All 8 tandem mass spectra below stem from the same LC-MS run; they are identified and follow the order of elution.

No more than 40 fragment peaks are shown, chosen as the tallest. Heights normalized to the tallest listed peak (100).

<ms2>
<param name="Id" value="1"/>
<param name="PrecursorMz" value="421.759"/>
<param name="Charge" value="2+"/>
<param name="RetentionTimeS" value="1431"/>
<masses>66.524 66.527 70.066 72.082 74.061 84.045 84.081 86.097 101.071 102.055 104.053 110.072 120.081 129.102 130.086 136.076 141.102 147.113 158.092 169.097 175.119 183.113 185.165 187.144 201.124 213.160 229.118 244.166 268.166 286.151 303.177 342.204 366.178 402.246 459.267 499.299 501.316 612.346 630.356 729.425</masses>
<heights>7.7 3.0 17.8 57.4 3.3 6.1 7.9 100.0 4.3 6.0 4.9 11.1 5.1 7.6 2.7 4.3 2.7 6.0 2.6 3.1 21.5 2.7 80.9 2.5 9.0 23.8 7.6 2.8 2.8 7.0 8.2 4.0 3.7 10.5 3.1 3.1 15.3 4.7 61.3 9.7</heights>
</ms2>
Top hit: LVEVVQR, 0.99
Bond coverage: 6 of 6
Protein: histidine kinase (MXAN_0733, Q1DEC4)
Assigned peaks: {"86.097": "imm. L/I", "185.165": "a2", "630.356": "y5", "72.082": "imm. V", "213.160": "b2", "175.119": "y1", "501.316": "y4", "402.246": "y3", "729.425": "y6", "201.124": "internal-VE-CO", "303.177": "y2", "229.118": "internal-VE", "286.151": "y2-NH3", "84.045": "imm. E-H2O", "102.055": "imm. E", "612.346": "y5-H2O", "101.071": "imm. Q", "342.204": "b3", "158.092": "y1-NH3"}

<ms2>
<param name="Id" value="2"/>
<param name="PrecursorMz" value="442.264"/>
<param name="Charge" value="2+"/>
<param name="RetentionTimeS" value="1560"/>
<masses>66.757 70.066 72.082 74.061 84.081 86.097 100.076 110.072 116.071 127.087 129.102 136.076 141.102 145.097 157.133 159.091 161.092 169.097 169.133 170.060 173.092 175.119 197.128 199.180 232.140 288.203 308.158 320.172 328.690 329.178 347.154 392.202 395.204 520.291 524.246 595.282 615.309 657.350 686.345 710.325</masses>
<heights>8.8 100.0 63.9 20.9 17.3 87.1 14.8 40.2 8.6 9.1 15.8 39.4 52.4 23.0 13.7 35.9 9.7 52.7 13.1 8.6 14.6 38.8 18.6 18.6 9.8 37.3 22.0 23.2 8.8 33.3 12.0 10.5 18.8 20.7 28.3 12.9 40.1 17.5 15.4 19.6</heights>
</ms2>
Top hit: ILHTMLR, 0.98
Bond coverage: 4 of 6
Protein: lactoylglutathione lyase (gloA, Q1DF23)
Assigned peaks: {"86.097": "imm. L/I", "110.072": "imm. H", "175.119": "y1", "288.203": "y2", "329.178": "y5²⁺", "320.172": "y5-H2O²⁺", "74.061": "imm. T", "520.291": "y4", "199.180": "a2", "657.350": "y5"}

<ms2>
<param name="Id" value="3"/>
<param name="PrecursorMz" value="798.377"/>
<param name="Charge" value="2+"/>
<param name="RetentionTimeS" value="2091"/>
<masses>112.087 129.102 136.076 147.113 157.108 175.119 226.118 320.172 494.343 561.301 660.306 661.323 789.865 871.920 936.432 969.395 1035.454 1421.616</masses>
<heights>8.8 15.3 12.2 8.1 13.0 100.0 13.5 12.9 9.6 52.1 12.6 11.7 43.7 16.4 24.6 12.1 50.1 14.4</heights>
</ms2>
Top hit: RYPGGEPYDLASDR, 0.90
Bond coverage: 4 of 13
Protein: Thioredoxin family protein (MXAN_1913, Q1DB16)
Assigned peaks: {"175.119": "y1", "561.301": "y5", "1035.454": "b9", "789.865": "precursor-NH3²⁺", "936.432": "y8", "1421.616": "b13", "157.108": "y1-H2O", "320.172": "b2", "660.306": "b6", "136.076": "imm. Y", "112.087": "imm. R-NH3"}

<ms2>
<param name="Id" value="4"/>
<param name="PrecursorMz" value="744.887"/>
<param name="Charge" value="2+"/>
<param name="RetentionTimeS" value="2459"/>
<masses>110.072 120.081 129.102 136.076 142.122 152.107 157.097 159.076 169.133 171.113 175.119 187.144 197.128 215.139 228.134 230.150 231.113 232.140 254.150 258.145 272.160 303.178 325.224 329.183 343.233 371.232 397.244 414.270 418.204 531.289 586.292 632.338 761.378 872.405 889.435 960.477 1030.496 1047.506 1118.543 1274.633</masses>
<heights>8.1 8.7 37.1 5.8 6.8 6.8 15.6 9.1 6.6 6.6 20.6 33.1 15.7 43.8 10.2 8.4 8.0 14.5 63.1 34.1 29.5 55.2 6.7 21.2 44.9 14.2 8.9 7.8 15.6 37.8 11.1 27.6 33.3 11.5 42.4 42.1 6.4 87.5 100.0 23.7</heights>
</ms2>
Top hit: LTGVASAQETLDAGR, 0.99
Bond coverage: 13 of 14
Protein: Conserved domain protein (MXAN_1193, Q1DD21)
Assigned peaks: {"1118.543": "y11", "1047.506": "y10", "254.150": "b3-H2O", "303.178": "y3", "343.233": "a4", "215.139": "b2", "889.435": "y8", "960.477": "y9", "531.289": "y5", "129.102": "internal-GV-CO", "258.145": "internal-TGV", "761.378": "y7", "187.144": "a2", "272.160": "b3", "632.338": "y6", "1274.633": "y13", "329.183": "internal-TGVA", "175.119": "y1", "197.128": "b2-H2O", "418.204": "y4", "157.097": "internal-GV", "232.140": "y2", "371.232": "b4", "872.405": "y8-NH3", "228.134": "internal-GVA", "159.076": "internal-TG", "171.113": "internal-VA"}

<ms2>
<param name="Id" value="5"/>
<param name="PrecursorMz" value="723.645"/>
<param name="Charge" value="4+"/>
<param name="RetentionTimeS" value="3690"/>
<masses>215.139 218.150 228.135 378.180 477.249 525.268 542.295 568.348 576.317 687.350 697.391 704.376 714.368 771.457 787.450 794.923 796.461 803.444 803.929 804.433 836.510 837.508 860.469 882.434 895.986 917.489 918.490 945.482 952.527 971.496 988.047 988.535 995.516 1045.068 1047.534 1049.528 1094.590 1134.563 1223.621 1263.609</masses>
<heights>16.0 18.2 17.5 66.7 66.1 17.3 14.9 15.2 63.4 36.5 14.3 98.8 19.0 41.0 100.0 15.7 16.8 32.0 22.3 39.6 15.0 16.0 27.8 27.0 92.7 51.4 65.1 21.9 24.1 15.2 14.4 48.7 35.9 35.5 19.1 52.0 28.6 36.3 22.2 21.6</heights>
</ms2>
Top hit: KTPQSPEGGIVEKPGTIALANVQVVC[+57.0215]AK, 0.99
Bond coverage: 17 of 27
Protein: Large ribosomal subunit protein uL24 (rplX, Q1D764)
Assigned peaks: {"704.376": "y6", "895.986": "b18²⁺", "378.180": "y3", "477.249": "y4", "576.317": "y5", "917.489": "y8", "804.433": "b16²⁺ M+1", "687.350": "y6-NH3", "995.516": "b10", "1045.068": "b21²⁺", "803.444": "y7", "1094.590": "b11", "860.469": "b17²⁺", "882.434": "b9", "952.527": "b19²⁺", "803.929": "b16²⁺", "1223.621": "b12", "218.150": "y2", "228.135": "b4²⁺", "525.268": "b5-NH3", "215.139": "internal-TI", "794.923": "b16-H2O²⁺", "971.496": "y9-NH3", "542.295": "b5", "988.047": "b20²⁺"}
Likely co-fragmented peptide: IAESEM[+15.9949]PALMAIR (2+, m/z 724.37): y7 771.457, y8 918.490, y9 1047.534, y10 1134.563, y11 1263.609

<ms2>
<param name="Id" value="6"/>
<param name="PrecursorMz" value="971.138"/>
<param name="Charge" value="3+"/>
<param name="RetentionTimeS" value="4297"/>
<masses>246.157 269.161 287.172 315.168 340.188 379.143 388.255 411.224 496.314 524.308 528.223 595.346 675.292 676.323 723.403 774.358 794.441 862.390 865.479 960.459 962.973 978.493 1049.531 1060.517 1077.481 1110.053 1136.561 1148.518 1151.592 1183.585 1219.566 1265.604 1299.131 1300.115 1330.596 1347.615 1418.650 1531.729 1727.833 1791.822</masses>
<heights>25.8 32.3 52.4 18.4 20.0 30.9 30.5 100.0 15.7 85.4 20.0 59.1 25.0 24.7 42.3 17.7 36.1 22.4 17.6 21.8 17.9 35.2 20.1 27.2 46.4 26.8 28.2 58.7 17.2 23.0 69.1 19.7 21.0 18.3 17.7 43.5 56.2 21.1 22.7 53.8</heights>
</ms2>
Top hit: GTGVC[+57.0215]AFVTVKPDWQESASEQM[+15.9949]VGALK, 0.85
Bond coverage: 11 of 26
Protein: Acetyl-coenzyme A synthetase (acsA, Q1D030)
Assigned peaks: {"1791.822": "y16", "287.172": "a4", "978.493": "y9", "379.143": "internal-C[+57.0215]AF", "388.255": "y4", "1136.561": "y11", "1060.517": "y19²⁺", "1110.053": "y20²⁺", "675.292": "b7-H2O", "1183.585": "y21²⁺", "1727.833": "y16-CH4SO", "960.459": "y17²⁺", "1299.131": "y23²⁺", "1049.531": "y10", "528.223": "b6-H2O", "1265.604": "y12", "315.168": "b4", "774.358": "b8-H2O", "1151.592": "y21-CH4SO²⁺"}

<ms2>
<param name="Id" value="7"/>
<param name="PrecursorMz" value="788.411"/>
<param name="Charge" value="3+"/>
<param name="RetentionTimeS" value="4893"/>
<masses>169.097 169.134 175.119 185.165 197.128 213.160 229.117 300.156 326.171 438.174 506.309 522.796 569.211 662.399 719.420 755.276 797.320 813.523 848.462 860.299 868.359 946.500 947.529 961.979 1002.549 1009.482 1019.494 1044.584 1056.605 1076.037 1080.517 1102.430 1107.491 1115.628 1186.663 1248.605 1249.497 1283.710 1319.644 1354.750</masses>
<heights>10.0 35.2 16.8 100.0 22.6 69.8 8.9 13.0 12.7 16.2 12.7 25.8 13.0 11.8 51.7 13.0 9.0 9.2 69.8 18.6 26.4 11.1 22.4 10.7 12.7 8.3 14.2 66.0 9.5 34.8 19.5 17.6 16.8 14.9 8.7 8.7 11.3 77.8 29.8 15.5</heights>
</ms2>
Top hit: LVLDAMGGDHAPAAPVEGGVLFAR, 0.99
Bond coverage: 14 of 23
Protein: Phosphate acyltransferase (plsX, Q1D339)
Assigned peaks: {"185.165": "a2", "1283.710": "y13", "213.160": "b2", "848.462": "y8", "1044.584": "y10", "719.420": "y7", "169.134": "internal-PV-CO", "1076.037": "y22²⁺", "1319.644": "b14", "522.796": "y10²⁺", "197.128": "internal-PV", "947.529": "y9", "1080.517": "b11", "175.119": "y1", "1354.750": "y14", "1115.628": "y11", "1019.494": "y21²⁺", "300.156": "internal-LDA", "326.171": "internal-PVE", "506.309": "y4", "662.399": "y6", "961.979": "y20²⁺", "169.097": "internal-AP", "229.117": "internal-LD", "1248.605": "b13", "1186.663": "y12", "1009.482": "b10"}

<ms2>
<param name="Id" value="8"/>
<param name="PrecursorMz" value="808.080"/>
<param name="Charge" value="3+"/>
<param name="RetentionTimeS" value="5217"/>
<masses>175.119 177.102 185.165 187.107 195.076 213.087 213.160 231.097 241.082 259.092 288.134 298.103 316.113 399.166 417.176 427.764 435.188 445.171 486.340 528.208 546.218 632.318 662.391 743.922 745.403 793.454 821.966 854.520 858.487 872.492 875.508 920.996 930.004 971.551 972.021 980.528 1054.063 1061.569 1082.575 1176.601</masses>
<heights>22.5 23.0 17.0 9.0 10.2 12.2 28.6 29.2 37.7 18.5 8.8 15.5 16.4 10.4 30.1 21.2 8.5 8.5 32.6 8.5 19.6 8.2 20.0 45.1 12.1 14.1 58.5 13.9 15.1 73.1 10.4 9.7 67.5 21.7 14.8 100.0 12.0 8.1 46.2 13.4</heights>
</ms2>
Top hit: EEGFTDTGVYGALLDRPDVLVR, 0.99
Bond coverage: 12 of 21
Protein: Alanine racemase domain protein (MXAN_3124, Q1D7P6)
Assigned peaks: {"980.528": "y18²⁺", "872.492": "y16²⁺", "930.004": "y17²⁺", "821.966": "y15²⁺", "1082.575": "y20²⁺", "743.922": "y13²⁺", "241.082": "b2-H2O", "486.340": "y4", "231.097": "a2", "213.160": "internal-VL", "175.119": "y1", "427.764": "y7²⁺", "662.391": "y12²⁺", "546.218": "b5-H2O", "259.092": "b2", "185.165": "internal-VL-CO", "316.113": "b3", "298.103": "b3-H2O", "972.021": "y18-NH3²⁺", "793.454": "y14²⁺", "854.520": "y7", "213.087": "internal-PD", "1054.063": "y19²⁺", "920.996": "y17-H2O²⁺", "445.171": "b4-H2O", "435.188": "internal-EGFT"}

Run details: Species sampled: Myxococcus xanthus DK 1622. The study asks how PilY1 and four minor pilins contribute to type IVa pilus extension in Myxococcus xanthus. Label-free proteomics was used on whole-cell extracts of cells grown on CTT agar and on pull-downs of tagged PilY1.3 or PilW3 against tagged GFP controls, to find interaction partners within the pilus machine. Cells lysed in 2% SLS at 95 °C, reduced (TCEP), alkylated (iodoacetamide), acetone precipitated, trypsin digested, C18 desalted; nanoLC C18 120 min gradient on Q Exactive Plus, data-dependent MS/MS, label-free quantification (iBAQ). Sample conditions: strain: DK1622 derivative. Digestion was done with trypsin.